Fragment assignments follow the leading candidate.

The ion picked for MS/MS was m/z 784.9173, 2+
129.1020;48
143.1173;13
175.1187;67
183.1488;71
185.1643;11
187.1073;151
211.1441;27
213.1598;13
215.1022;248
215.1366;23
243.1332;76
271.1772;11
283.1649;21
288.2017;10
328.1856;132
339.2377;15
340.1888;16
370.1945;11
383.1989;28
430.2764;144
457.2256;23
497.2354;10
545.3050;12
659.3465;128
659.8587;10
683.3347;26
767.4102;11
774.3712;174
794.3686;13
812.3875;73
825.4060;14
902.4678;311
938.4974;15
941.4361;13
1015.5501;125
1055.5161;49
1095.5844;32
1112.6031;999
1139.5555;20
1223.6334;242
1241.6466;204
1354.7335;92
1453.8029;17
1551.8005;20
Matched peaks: 175.12 y(1)+ +R | 288.20 y(2)+ +I | 430.28 y(4)+ +AA | 545.31 y(5)+ +D | 659.35 y(6)+ +N | 774.37 y(7)+ +D | 902.47 y(8)+ +K | 1015.55 y(9)+ +I | 1112.60 y(10)+ +P | 1241.65 y(11)+ +E | 1354.73 y(12)+ +I | 1453.80 y(13)+ +V | 215.10 b(2)+ +DV | 328.19 b(3)+ +I | 457.23 b(4)+ +E | 1139.56 b(10)+ | 271.18 y(2)-NH3+ | 1095.58 y(10)-NH3+ | 1223.63 y(11)-H2O+ | 187.11 a(2)+ | 183.15 internal PI-CO | 185.16 internal VI-CO | 211.14 internal PI | 213.16 internal VI | 215.14 internal IE-CO | 243.13 internal IE | 339.24 internal PIK | 340.19 internal IEP | 683.33 internal PIKDND
Possible sequences:
* DVIEPIKDNDAAIR (0.99)
Modified residues: none
Monoisotopic mass: 1567.8206 Da
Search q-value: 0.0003
Order taken from the database: none

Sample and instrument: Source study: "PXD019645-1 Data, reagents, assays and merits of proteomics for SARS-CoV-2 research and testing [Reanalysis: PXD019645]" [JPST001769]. Peptides were generated by digestion with trypsin. Data acquired on Orbitrap Fusion Lumos.